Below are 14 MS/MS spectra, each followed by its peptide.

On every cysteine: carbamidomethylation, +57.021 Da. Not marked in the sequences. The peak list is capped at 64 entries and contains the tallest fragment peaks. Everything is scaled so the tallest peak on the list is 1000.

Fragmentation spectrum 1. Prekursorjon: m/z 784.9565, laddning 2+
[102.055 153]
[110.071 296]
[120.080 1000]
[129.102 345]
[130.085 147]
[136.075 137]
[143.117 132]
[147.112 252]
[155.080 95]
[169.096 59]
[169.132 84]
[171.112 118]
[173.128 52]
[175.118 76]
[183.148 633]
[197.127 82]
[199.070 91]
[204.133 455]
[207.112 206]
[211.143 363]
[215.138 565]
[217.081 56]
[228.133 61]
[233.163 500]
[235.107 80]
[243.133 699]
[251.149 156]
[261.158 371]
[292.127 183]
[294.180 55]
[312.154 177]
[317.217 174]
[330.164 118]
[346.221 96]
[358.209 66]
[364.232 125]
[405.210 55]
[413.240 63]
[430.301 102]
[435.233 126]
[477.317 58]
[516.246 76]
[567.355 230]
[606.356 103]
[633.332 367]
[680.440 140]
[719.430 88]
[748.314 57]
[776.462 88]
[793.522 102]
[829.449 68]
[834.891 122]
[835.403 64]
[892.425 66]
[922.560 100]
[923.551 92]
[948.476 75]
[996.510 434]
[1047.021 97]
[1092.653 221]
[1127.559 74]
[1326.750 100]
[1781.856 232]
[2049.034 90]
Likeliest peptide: LESFGLELLHLIGK (0.99)
Elemental formula: C74H121N17O20 | Measured neutral mass: 1567.898 Da
Annotated peaks: immonium E at 102.055, immonium H at 110.071, immonium F at 120.080, y1-H2O at 129.102, y1-NH3 at 130.085, y1 at 147.112, y2 at 204.133, a2 at 215.138, b2 at 243.133, int. SFG at 292.127, b3-H2O at 312.154, y3 at 317.217, b3 at 330.164, int. LLH at 364.232, int. SFGL at 405.210, int. GLEL at 413.240, y4 at 430.301, int. LLHL at 477.317, b5-H2O at 516.246, y5 at 567.355, y6 at 680.440, y7 at 793.522, y8 at 922.560, y10 at 1092.653, y12 at 1326.750

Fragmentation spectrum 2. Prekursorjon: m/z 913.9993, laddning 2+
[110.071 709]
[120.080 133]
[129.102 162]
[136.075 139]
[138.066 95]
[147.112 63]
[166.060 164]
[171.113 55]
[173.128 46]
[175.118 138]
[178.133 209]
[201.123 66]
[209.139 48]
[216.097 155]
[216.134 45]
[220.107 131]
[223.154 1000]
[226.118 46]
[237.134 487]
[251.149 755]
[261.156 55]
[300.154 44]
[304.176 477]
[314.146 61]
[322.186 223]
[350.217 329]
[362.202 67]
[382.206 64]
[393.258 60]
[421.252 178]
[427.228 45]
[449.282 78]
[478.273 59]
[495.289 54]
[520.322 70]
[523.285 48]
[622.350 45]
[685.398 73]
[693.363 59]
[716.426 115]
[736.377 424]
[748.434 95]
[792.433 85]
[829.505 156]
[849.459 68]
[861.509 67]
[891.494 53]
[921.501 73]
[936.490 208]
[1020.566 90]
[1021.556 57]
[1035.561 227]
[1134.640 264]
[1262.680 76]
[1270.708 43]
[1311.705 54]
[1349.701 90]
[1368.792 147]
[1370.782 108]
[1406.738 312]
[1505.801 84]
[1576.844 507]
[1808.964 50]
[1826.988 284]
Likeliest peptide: HIAVGSQVVSIPSFMVR (0.99)
Elemental formula: C82H135N23O22S | Measured neutral mass: 1825.984 Da
Annotated peaks: immonium H at 110.071, immonium F at 120.080, int. AV at 171.113, int. SI-CO at 173.128, y1 at 175.118, int. SI at 201.123, int. SQ at 216.097, a2 at 223.154, b2 at 251.149, b3-H2O at 304.176, b3 at 322.186, a4 at 393.258, b4 at 421.252, b5 at 478.273, b7 at 693.363, y6 at 736.377, b8 at 792.433, y7 at 849.459, b9 at 891.494, y8 at 936.490, y9 at 1035.561, y10 at 1134.640, y11 at 1262.680, y12 at 1349.701, y13 at 1406.738, y14 at 1505.801, y15 at 1576.844, prec at 1826.988

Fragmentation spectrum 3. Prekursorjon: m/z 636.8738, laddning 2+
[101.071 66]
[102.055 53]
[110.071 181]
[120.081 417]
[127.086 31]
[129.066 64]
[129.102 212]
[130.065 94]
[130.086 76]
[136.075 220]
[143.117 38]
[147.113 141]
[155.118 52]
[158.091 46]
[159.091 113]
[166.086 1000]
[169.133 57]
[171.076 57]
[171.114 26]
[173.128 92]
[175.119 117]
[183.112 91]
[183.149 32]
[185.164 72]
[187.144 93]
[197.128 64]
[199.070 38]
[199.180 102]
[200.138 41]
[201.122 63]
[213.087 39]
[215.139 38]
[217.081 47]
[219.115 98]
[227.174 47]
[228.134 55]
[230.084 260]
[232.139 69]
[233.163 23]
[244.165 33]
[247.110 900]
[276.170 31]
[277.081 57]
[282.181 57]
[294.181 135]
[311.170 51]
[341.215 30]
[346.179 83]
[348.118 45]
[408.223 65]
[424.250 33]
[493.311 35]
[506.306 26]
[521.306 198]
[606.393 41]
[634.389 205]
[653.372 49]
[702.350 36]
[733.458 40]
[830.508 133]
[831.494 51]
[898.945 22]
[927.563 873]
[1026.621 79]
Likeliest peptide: VM(ox)VPPVNLLFK (0.98)
Elemental formula: C61H101N13O14S | Measured neutral mass: 1271.733 Da
Annotated peaks: immonium F at 120.081, y1-H2O at 129.102, y1-NH3 at 130.086, y1 at 147.113, int. VP-CO at 169.133, b2-CH4SO at 183.112, int. VP at 197.128, int. LL-CO at 199.180, int. NL-CO at 200.138, a2 at 219.115, int. LL at 227.174, int. NL at 228.134, b2 at 247.110, y2-H2O at 276.170, b3-CH4SO at 282.181, y2 at 294.181, int. PVN at 311.170, int. NLL at 341.215, b3 at 346.179, int. PPVN at 408.223, int. PPVNL at 521.306, y5 at 634.389, y6 at 733.458, y7 at 830.508, y8 at 927.563, y9 at 1026.621

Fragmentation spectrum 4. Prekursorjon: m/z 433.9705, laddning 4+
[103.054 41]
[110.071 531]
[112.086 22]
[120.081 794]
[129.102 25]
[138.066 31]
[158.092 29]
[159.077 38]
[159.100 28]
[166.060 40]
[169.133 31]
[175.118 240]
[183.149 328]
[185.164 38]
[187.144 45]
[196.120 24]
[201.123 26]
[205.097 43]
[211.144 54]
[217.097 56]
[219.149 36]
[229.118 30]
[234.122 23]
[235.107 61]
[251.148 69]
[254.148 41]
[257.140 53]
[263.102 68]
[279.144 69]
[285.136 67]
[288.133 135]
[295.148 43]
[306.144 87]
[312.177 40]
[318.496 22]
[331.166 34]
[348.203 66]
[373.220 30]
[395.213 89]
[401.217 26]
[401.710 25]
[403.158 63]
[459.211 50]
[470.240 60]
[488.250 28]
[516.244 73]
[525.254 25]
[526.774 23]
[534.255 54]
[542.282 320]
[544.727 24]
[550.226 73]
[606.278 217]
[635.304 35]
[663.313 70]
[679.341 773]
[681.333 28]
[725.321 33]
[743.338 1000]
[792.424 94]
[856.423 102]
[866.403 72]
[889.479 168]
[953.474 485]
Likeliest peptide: FGTIDFVPIHYMHR (0.99)
Elemental formula: C82H117N21O19S | Measured neutral mass: 1731.853 Da
Annotated peaks: immonium H at 110.071, immonium R-NH3 at 112.086, immonium F at 120.081, y1-NH3 at 158.092, int. GT at 159.077, y1 at 175.118, int. PI-CO at 183.149, int. ID-CO at 201.123, b2 at 205.097, int. PI at 211.144, int. ID at 229.118, int. DF-CO at 235.107, int. IH at 251.148, int. DF at 263.102, b3-H2O at 288.133, y2-NH3 at 295.148, b3 at 306.144, y2 at 312.177, y7³⁺ at 318.496, int. PIH at 348.203, b4-H2O at 401.217, b5-H2O at 516.244, y8²⁺ at 526.774, b5 at 534.255, y4 at 606.278, b6-H2O at 663.313, y5 at 743.338, y6 at 856.423, y7 at 953.474

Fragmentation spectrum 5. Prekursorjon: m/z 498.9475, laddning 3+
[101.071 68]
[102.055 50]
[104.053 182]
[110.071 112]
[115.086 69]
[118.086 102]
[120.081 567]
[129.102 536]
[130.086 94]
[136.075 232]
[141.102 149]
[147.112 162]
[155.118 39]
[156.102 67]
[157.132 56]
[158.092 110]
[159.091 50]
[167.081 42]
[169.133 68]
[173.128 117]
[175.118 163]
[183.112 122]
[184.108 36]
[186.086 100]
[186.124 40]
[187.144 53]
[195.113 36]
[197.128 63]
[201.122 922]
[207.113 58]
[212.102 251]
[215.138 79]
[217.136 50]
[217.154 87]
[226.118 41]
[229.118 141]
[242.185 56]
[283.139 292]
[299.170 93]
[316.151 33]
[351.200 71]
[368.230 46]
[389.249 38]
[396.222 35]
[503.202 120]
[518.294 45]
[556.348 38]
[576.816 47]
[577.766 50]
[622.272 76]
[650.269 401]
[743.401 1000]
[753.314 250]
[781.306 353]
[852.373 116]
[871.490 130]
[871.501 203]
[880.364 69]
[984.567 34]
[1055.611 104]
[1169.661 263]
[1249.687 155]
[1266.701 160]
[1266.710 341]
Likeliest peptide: DLPNALKPQEITR (0.99)
Elemental formula: C65H111N19O21 | Measured neutral mass: 1493.821 Da
Annotated peaks: immonium Q at 101.071, immonium E at 102.055, y1-NH3 at 158.092, y1 at 175.118, y3-H2O²⁺ at 186.124, a2 at 201.122, b2 at 229.118, int. PNA at 283.139, int. NAL at 299.170, y3 at 389.249, int. LPNA at 396.222, y4 at 518.294, y10-NH3²⁺ at 576.816, y6 at 743.401, y7 at 871.501, y8 at 984.567, y9 at 1055.611, y10 at 1169.661, y11-NH3 at 1249.687, y11 at 1266.710

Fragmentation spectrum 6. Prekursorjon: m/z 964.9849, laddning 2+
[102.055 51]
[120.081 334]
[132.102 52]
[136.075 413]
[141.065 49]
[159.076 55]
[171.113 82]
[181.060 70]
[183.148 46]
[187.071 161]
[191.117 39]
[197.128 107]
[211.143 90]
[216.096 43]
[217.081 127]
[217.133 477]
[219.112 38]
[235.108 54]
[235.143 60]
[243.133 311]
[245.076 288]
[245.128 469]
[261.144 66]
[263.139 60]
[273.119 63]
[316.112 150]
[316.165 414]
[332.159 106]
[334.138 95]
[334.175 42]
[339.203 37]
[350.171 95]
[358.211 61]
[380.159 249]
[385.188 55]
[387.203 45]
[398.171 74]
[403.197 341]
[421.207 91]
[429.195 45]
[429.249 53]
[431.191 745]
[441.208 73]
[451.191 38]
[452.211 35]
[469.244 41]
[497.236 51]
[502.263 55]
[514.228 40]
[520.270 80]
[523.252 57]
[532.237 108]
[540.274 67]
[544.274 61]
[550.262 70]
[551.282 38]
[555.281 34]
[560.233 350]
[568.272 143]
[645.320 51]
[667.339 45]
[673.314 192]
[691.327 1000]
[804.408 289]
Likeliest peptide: FSYVAIGNVSALPYADEL (0.90)
Elemental formula: C90H133N19O28 | Measured neutral mass: 1927.955 Da
Annotated peaks: immonium E at 102.055, immonium F at 120.081, y1 at 132.102, immonium Y at 136.075, b2 at 235.108, y2-H2O at 243.133, y2 at 261.144, int. ADE at 316.112, int. PYA at 332.159, int. YVA at 334.175, int. SYV at 350.171, b3-H2O at 380.159, b3 at 398.171, int. SYVA at 421.207, y4-H2O at 429.195, a4 at 469.244, b4 at 497.236, b5-H2O at 550.262, b5 at 568.272

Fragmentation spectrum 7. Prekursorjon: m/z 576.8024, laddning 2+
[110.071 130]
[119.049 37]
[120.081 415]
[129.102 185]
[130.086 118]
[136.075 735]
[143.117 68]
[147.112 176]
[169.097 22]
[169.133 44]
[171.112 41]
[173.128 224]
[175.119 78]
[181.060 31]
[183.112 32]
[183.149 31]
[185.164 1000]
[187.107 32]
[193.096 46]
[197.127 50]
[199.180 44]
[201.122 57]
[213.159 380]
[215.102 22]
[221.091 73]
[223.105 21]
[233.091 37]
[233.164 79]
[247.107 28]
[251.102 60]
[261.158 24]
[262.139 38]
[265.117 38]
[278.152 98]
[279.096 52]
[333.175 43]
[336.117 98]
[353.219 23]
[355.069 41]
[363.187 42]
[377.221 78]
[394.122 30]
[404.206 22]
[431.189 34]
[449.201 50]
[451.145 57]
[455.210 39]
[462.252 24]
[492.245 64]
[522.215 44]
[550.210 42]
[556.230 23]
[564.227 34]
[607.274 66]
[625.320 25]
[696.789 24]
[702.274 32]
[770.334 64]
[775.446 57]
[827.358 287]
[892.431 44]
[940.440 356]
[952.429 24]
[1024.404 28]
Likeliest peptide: IVLGYDDVMK (0.99)
Elemental formula: C52H85N11O16S | Measured neutral mass: 1151.590 Da
Annotated peaks: y1-H2O at 129.102, y1-NH3 at 130.086, immonium Y at 136.075, int. LG-CO at 143.117, y1 at 147.112, int. LG at 171.112, a2 at 185.164, int. DV-CO at 187.107, int. GY-CO at 193.096, b2 at 213.159, int. DV at 215.102, int. GY at 221.091, int. YD-CO at 251.102, y2 at 278.152, int. YD at 279.096, int. GYD at 336.117, y3 at 377.221, int. YDD at 394.122, int. LGYD at 449.201, int. GYDD at 451.145, y4 at 492.245, y5 at 607.274, y6 at 770.334, y7 at 827.358, y8 at 940.440

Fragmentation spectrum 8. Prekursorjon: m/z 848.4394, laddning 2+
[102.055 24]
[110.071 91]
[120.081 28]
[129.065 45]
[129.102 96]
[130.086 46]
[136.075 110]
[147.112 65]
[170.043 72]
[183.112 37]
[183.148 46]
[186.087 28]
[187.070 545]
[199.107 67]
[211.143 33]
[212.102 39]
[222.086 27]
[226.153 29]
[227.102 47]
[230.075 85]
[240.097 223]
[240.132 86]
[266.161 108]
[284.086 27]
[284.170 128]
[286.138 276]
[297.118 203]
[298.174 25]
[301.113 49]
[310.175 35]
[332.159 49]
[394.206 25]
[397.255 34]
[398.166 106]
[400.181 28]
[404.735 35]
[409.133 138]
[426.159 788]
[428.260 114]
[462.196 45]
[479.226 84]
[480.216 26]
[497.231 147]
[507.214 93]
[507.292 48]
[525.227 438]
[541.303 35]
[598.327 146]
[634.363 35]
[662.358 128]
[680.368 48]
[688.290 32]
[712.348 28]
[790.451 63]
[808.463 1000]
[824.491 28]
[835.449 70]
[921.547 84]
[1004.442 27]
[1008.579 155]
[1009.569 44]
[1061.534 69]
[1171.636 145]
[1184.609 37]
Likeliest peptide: (pyro)-QQGEVYSIPIGGSIHK (0.99)
Elemental formula: C76H118N20O24 | Measured neutral mass: 1694.864 Da
Annotated peaks: immonium E at 102.055, immonium H at 110.071, y1-H2O at 129.102, y1-NH3 at 130.086, immonium Y at 136.075, y1 at 147.112, int. IP-CO at 183.148, int. QG at 186.087, int. GE at 187.070, int. IP at 211.143, a2 at 212.102, b2-H2O at 222.086, b2 at 240.097, y2-H2O at 266.161, y2 at 284.170, int. GEV at 286.138, b3 at 297.118, int. SIP at 298.174, y3 at 397.255, a4 at 398.166, y8²⁺ at 404.735, b4-NH3 at 409.133, b4 at 426.159, a5 at 497.231, b5-H2O at 507.214, b5 at 525.227, y5 at 541.303, y6 at 598.327, b6 at 688.290, y8-H2O at 790.451, y8 at 808.463, y9 at 921.547, y10 at 1008.579, y11 at 1171.636

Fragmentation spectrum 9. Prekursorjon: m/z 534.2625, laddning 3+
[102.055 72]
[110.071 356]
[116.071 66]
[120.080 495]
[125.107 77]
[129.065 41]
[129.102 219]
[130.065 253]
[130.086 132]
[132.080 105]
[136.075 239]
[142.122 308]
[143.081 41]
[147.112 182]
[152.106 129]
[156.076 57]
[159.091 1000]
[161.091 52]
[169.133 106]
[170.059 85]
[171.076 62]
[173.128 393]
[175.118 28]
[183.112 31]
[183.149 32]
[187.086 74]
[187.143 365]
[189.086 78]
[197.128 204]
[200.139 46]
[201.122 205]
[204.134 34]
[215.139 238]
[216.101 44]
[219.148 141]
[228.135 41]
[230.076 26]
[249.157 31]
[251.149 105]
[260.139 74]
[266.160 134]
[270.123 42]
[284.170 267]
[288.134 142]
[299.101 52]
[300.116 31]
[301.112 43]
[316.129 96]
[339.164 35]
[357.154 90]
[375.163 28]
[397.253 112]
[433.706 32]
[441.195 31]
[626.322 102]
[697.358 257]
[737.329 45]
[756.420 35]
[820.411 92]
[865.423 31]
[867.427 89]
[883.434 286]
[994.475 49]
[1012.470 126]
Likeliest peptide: LTSTWEWANDIHK (0.99)
Elemental formula: C73H105N19O22 | Measured neutral mass: 1599.766 Da
Annotated peaks: immonium E at 102.055, immonium H at 110.071, y1-H2O at 129.102, y1-NH3 at 130.086, y1 at 147.112, immonium W at 159.091, int. TS-CO at 161.091, int. TS-H2O at 171.076, a2 at 187.143, int. TS at 189.086, b2-H2O at 197.128, b2 at 215.139, int. ND at 230.076, int. IH at 251.149, int. TW-CO at 260.139, y2-H2O at 266.160, int. TW-H2O at 270.123, y2 at 284.170, int. TW at 288.134, int. AND at 301.112, int. WE at 316.129, int. STW-H2O at 357.154, int. STW at 375.163, y3 at 397.253, y7-NH3²⁺ at 433.706, y5 at 626.322, y6 at 697.358, y7-H2O at 865.423, y7 at 883.434, y8-H2O at 994.475, y8 at 1012.470

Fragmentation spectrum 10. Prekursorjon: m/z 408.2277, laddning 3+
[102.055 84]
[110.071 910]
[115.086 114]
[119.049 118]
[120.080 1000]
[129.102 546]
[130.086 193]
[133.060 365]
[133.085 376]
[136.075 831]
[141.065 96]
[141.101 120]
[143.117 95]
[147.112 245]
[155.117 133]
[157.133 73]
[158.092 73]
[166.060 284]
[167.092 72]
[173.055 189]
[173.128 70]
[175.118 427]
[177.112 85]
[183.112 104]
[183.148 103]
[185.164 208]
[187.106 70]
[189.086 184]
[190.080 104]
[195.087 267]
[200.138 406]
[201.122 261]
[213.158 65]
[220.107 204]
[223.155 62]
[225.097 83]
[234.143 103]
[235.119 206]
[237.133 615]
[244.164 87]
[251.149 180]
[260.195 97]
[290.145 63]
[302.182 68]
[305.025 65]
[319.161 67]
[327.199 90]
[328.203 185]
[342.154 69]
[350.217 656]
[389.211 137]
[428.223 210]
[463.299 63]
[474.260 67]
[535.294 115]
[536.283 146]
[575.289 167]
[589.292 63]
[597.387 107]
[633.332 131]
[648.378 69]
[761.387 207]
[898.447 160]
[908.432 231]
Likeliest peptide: VHLANLFGHSK (0.99)
Elemental formula: C56H87N17O14 | Measured neutral mass: 1221.661 Da
Annotated peaks: immonium H at 110.071, immonium F at 120.080, y1-H2O at 129.102, y1-NH3 at 130.086, y1 at 147.112, y2 at 234.143, b2 at 237.133, int. FGH at 342.154, b3 at 350.217, y4 at 428.223, b5 at 535.294, y5 at 575.289, b6 at 648.378

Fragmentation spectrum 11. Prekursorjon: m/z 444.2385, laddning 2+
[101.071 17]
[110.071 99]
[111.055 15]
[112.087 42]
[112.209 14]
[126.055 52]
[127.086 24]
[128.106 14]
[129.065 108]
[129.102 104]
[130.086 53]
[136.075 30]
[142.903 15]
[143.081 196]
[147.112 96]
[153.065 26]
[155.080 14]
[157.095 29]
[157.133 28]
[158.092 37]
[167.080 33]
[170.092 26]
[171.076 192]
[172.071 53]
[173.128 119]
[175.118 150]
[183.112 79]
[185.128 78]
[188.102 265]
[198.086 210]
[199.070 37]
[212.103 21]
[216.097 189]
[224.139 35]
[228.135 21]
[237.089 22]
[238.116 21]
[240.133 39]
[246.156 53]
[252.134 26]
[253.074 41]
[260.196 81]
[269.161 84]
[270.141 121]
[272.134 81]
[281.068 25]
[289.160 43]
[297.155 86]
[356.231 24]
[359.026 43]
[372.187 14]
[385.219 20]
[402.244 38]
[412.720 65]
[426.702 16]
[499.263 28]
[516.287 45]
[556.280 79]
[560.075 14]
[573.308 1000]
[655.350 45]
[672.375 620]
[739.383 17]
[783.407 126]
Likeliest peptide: NTVGNLNR (0.99)
Elemental formula: C35H62N14O13 | Measured neutral mass: 886.462 Da
Annotated peaks: immonium R-NH3 at 112.087, int. VG-CO at 129.102, int. VG at 157.095, y1-NH3 at 158.092, int. GN at 172.071, y1 at 175.118, a2 at 188.102, b2-H2O at 198.086, b2-NH3 at 199.070, b2 at 216.097, int. NL at 228.135, y2-NH3 at 272.134, y2 at 289.160, b3-H2O at 297.155, b4 at 372.187, y3-NH3 at 385.219, y3 at 402.244, y4-NH3 at 499.263, y4 at 516.287, y5-NH3 at 556.280, y5 at 573.308, y6-NH3 at 655.350, y6 at 672.375

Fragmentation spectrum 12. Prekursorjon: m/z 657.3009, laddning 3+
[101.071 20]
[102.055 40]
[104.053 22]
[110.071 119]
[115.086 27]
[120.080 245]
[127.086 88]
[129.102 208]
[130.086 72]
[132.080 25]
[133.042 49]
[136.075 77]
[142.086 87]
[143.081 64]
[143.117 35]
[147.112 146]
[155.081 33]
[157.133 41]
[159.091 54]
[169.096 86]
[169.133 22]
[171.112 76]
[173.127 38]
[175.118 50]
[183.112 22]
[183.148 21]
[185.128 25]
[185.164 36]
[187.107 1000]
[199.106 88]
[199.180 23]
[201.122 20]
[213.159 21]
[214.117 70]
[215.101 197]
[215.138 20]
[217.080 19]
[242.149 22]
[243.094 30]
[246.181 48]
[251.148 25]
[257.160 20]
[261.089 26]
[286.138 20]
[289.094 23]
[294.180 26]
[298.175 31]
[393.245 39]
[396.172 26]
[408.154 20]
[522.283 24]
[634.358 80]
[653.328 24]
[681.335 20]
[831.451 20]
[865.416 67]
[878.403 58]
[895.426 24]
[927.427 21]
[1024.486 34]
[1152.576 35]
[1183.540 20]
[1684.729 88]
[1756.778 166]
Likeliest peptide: DVAGCDEAKEEIMEFVK (0.99)
Elemental formula: C83H132N20O31S2 | Measured neutral mass: 1968.881 Da
Annotated peaks: immonium E at 102.055, immonium M at 104.053, immonium F at 120.080, y1-H2O at 129.102, y1-NH3 at 130.086, immonium C(cam) at 133.042, int. VA-CO at 143.117, y1 at 147.112, int. VA at 171.112, a2 at 187.107, b2 at 215.101, y2 at 246.181, int. ME at 261.089, b3 at 286.138, int. AGC at 289.094, y3 at 393.245, int. MEF at 408.154, y4 at 522.283, y5 at 653.328, y15²⁺ at 878.403, y8 at 1024.486, y9 at 1152.576, y14 at 1684.729

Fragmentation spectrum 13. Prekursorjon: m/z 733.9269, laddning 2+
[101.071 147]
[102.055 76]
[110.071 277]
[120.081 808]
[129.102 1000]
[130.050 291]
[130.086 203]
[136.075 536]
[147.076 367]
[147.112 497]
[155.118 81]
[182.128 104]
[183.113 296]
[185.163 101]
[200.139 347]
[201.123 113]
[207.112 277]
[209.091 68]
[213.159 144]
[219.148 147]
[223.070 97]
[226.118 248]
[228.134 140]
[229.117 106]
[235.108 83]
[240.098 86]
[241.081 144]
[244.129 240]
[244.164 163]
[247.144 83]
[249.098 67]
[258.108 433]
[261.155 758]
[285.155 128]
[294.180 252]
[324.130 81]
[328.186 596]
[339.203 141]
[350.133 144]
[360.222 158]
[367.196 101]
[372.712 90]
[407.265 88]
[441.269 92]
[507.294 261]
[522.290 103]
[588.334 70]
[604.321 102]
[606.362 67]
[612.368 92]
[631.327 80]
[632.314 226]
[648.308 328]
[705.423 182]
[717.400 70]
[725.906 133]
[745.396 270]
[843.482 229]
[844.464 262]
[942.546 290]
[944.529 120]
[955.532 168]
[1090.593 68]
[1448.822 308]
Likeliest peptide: QVGVQHLVVFVNK (0.99)
Elemental formula: C68H111N19O17 | Measured neutral mass: 1465.839 Da
Annotated peaks: a1 at 101.071, immonium H at 110.071, immonium F at 120.081, y1-H2O at 129.102, y1-NH3 at 130.086, y1 at 147.112, int. LV-CO at 185.163, a2 at 200.139, int. LV at 213.159, int. VF-CO at 219.148, b2 at 228.134, y2-NH3 at 244.129, int. VF at 247.144, y2 at 261.155, b3 at 285.155, y3 at 360.222, b4-NH3 at 367.196, b7-H2O²⁺ at 372.712, y4 at 507.294, y5 at 606.362, b6-H2O at 631.327, b6-NH3 at 632.314, y6 at 705.423, b7-NH3 at 745.396, b8-H2O at 843.482, b8-NH3 at 844.464, b9-H2O at 942.546, b10-NH3 at 1090.593

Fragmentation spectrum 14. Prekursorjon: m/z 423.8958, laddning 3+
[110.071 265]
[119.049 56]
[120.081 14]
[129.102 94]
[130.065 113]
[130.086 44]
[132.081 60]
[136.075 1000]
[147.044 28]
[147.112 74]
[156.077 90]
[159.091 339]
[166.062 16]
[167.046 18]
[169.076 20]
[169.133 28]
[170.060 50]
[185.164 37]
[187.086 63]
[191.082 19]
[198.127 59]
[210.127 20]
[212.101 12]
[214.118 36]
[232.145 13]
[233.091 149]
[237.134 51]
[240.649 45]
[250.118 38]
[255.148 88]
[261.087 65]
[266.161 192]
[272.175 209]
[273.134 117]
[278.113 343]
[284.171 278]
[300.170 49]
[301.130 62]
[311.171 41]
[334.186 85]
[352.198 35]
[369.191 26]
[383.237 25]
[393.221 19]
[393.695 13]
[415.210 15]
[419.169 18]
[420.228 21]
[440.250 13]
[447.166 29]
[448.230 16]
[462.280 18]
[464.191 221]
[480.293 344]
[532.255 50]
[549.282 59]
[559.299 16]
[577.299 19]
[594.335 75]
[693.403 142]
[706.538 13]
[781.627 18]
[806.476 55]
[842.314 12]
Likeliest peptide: YNWIVNPVHK (0.99)
Elemental formula: C61H88N16O14 | Measured neutral mass: 1268.666 Da
Annotated peaks: immonium H at 110.071, y1-H2O at 129.102, y1-NH3 at 130.086, immonium Y at 136.075, y1 at 147.112, immonium W at 159.091, int. NP at 212.101, int. VN at 214.118, int. VH at 237.134, y4²⁺ at 240.649, a2 at 250.118, b2-NH3 at 261.087, y2-H2O at 266.161, int. WI-CO at 272.175, int. NW-CO at 273.134, b2 at 278.113, y2 at 284.171, int. WI at 300.170, int. NW at 301.130, int. VNP at 311.171, int. PVH at 334.186, y3 at 383.237, b3-NH3 at 447.166, int. NPVH at 448.230, y4-H2O at 462.280, b3 at 464.191, y4 at 480.293, y5 at 594.335, y6 at 693.403

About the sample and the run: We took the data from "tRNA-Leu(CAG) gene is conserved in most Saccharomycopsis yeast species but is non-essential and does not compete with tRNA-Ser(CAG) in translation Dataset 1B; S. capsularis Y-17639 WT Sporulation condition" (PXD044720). Sample origin: Saccharomycopsis capsularis. The study asks whether the conserved tRNA-Leu(CAG) gene in Saccharomycopsis yeasts contributes to translation of CUG codons as leucine, particularly in sporulation genes. This dataset holds proteomic peak lists from wild-type S. capsularis grown under sporulation conditions, used to detect the amino acid at CUG codon sites. Protease for the digest: trypsin. Instrument of acquisition: Q Exactive. Charge deconvolution was applied to those fragments whose charge was readable.